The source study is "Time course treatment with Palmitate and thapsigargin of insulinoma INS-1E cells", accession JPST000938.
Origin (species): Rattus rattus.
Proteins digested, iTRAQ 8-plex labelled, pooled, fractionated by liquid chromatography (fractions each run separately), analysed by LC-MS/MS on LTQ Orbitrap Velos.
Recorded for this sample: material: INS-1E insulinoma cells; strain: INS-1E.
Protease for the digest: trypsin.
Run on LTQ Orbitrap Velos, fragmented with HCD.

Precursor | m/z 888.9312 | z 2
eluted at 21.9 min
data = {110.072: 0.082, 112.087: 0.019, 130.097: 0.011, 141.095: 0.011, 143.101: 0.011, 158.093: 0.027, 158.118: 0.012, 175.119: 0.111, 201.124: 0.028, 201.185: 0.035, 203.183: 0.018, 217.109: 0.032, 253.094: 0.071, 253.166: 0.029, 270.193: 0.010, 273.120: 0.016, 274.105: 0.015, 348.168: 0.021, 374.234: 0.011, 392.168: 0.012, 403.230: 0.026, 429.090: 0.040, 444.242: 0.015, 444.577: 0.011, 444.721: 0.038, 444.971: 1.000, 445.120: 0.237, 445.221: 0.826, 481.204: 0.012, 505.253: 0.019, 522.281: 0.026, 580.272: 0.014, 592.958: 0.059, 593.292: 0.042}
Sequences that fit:
* (itraq8)-C(cam)DSADLRHDIDR | 90%
Modifications: an iTRAQ 8-plex tag on the N-terminus and carbamidomethylation on C1
Matched intensity: 10%
Bonds covered: 3 of 11
Observed mass: 1775.848 Da
Residues whose order the peaks leave open: C1-D2, S3-D9, I10-D11
Annotation: 175.12: y1, 110.07: immonium H, 158.09: y1-NH3, 403.23: y3, 112.09: immonium R-NH3, 273.12: y2-NH3, 580.27: b2